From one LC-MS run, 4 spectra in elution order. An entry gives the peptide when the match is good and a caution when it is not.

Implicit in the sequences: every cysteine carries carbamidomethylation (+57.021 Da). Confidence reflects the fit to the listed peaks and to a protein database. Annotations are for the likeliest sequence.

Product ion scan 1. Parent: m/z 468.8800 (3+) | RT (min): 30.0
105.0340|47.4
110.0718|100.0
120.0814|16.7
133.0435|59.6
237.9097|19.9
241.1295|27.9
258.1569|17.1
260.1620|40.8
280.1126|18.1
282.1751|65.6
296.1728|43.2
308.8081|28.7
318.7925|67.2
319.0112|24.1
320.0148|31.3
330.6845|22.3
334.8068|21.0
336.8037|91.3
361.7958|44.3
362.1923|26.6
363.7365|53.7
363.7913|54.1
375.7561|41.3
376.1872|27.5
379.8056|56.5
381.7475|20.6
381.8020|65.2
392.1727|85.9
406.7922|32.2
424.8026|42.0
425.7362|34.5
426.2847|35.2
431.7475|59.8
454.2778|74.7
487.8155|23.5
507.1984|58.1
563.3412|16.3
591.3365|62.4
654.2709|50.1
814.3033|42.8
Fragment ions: y3 +CGR at 392.1727; y4 +N[+0.9840] at 507.1984; y5 +F at 654.2709; y6 +C at 814.3033; b2 +TR at 258.1569; b4 +PV at 454.2778; b5 +H at 591.3365; b5++ at 296.1728; b6++ +C at 376.1872; b2-NH3 at 241.1295; a4 at 426.2847; a5 at 563.3412; immonium H at 110.0718; immonium F at 120.0814; immonium C(cam) at 133.0435
Best hit: TRPVHCFN[+0.9840]CGR
Assignment confidence: 99%
Alternative assignments: none found
Explained intensity: 41%
Bond coverage: 6 of 10
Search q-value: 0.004
Precursor neutral mass: 1403.618 Da
Order taken from the database: T1-R2, P3-V4, C9-R11

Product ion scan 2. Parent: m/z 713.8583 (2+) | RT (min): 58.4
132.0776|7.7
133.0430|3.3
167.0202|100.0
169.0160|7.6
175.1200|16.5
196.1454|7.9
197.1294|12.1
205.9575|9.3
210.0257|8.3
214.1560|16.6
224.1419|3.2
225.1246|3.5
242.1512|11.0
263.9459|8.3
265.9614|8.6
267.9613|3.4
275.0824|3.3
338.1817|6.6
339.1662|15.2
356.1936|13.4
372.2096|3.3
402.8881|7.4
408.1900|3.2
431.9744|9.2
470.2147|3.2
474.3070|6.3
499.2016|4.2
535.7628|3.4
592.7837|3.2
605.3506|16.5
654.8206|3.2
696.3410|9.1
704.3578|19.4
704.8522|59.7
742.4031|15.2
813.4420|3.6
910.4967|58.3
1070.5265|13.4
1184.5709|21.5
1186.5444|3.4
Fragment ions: y1 +R at 175.1200; y4 +TVV at 474.3070; y5 +M at 605.3506; y6 +H at 742.4031; y7 +A at 813.4420; y8 +P at 910.4967; y9 +C at 1070.5265; y9++ at 535.7628; y10 +N at 1184.5709; y10++ at 592.7837; b2 +QL at 242.1512; b3 +N at 356.1936; b2-H2O at 224.1419; b2-NH3 at 225.1246; b3-H2O at 338.1817; b3-NH3 at 339.1662; b4-NH3 at 499.2016; a2 at 214.1560; prec-H2O++ at 704.3578; prec-NH3++ at 704.8522; internal NC at 275.0824; immonium C(cam) at 133.0430
Best hit: QLNCPAHMTVVR picked at isotope +1
Assignment confidence: 99%
Alternative assignments: none found
Explained intensity: 60%
Bond coverage: 8 of 11
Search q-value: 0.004
Precursor neutral mass: 1425.702 Da (M+1 peak)
Order taken from the database: Q1-L2, T9-V11

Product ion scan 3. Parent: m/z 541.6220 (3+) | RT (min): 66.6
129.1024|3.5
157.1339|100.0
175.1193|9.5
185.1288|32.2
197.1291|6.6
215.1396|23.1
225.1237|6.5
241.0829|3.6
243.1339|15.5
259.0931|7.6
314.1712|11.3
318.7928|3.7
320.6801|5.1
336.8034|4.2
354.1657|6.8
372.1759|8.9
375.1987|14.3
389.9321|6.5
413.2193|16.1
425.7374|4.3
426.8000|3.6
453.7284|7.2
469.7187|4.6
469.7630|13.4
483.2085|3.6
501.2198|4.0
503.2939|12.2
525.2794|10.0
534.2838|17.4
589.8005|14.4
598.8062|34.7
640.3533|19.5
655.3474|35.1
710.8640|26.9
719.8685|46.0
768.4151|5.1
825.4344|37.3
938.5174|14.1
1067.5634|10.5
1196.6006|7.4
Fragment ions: y1 +R at 175.1193; y3 +AE at 375.1987; y4 +K at 503.2939; y5 +H at 640.3533; y5++ at 320.6801; y6 +Q at 768.4151; y7 +G at 825.4344; y7++ at 413.2193; y8 +L at 938.5174; y8++ at 469.7630; y9 +E at 1067.5634; y9++ at 534.2838; y10 +E at 1196.6006; y10++ at 598.8062; y11++ +L at 655.3474; y12++ +E at 719.8685; b2 +AI at 185.1288; b3 +E at 314.1712; y9-H2O++ at 525.2794; y10-H2O++ at 589.8005; y12-H2O++ at 710.8640; a2 at 157.1339; internal IE-CO at 215.1396; internal IE-H2O at 225.1237; internal EE-H2O at 241.0829; internal IE at 243.1339; internal EE at 259.0931; internal ELE-H2O at 354.1657; internal ELE at 372.1759; internal ELEE at 501.2198
Best hit: AIELEELGQHKAER
Assignment confidence: 75%
Alternative assignments: none found
Precursor neutral mass: 1621.844 Da

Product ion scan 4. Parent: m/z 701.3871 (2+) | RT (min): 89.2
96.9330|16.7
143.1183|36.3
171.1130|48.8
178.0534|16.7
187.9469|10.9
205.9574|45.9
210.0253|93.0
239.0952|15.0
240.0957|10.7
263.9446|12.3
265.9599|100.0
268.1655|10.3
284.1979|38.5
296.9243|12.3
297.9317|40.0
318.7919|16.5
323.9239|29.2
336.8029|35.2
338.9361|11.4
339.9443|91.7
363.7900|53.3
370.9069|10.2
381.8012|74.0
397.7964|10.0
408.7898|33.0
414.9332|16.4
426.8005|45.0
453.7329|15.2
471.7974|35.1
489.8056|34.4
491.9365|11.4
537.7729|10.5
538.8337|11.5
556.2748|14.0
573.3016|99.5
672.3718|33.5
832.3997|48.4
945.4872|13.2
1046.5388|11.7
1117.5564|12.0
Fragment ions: y5 at 573.3016; y6 +V at 672.3718; y7 +C at 832.3997; y8 +L at 945.4872; y9 +T at 1046.5388; y10 +A at 1117.5564; b2 +AV at 171.1130; b3 +L at 284.1979; y5-NH3 at 556.2748; a2 at 143.1183
Best hit: AVLATLCVPNTNK picked at isotope +1
Assignment confidence: 99%
Alternative assignments: none found
Explained intensity: 28%
Bond coverage: 7 of 12
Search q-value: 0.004
Precursor neutral mass: 1400.760 Da (M+1 peak)
Order taken from the database: A1-V2, P9-K13

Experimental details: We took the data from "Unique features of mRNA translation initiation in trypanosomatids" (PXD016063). Species in the dataset: Leishmania tarentolae and Trypanosoma cruzi strain CL Brener. The study determines the cryo-EM structure of the 43S pre-initiation complex from Trypanosoma cruzi and compares features with mammals. Mass spectrometry identified the protein composition of purified initiation complexes, including a kinetoplastid-specific DDX60-like helicase. Proteins precipitated with ammonium acetate in methanol, trypsin digested, analysed by nanoLC-MS/MS on a Q Exactive Plus with EASY-nLC 1000. Protease: trypsin.